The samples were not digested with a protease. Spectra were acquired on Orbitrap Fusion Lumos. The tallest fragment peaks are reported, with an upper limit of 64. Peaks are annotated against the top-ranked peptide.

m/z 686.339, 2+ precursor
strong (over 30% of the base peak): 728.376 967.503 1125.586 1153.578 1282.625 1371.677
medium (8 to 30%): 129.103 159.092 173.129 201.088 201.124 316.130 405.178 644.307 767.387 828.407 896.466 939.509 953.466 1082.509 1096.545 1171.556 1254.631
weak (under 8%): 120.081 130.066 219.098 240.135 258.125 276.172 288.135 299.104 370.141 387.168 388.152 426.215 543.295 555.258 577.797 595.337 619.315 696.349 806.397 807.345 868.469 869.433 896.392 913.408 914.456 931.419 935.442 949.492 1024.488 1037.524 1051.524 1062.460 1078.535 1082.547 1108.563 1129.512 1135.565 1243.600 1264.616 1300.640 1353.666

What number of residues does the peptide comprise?
The peptide is 12 residues long.

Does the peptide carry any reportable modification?
Negative.

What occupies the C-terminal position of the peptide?
Residue: alanine (A).

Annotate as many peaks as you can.
219.098 (y(2)) | 405.178 (y(3)) | 644.307 (y(6)) | 896.392 (y(8)) | 1024.488 (y(9)) | 1171.556 (y(10)) | 201.124 (b(2)) | 728.376 (b(6)) | 896.466 (b(8)) | 967.503 (b(9)) | 1153.578 (b(10)) | 1282.625 (b(11)) | 201.088 (y(2)-H2O) | 387.168 (y(3)-H2O) | 595.337 (b(5)-H2O) | 949.492 (b(9)-H2O) | 1135.565 (b(10)-H2O) | 1264.616 (b(11)-H2O) | 173.129 (a(2)) | 868.469 (a(8)) | 939.509 (a(9)) | 1125.586 (a(10)) | 1254.631 (a(11)) | 1371.677 (prec) | 240.135 (int PAA) | 258.125 (int AW) | 276.172 (int FK) | 288.135 (int WE-CO) | 316.130 (int WE) | 426.215 (int PAAW) | 555.258 (int PAAWE) | 120.081 (imm. F) | 159.092 (imm. W)

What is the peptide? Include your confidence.
SLFKHDPAAWEA (confidence 0.99)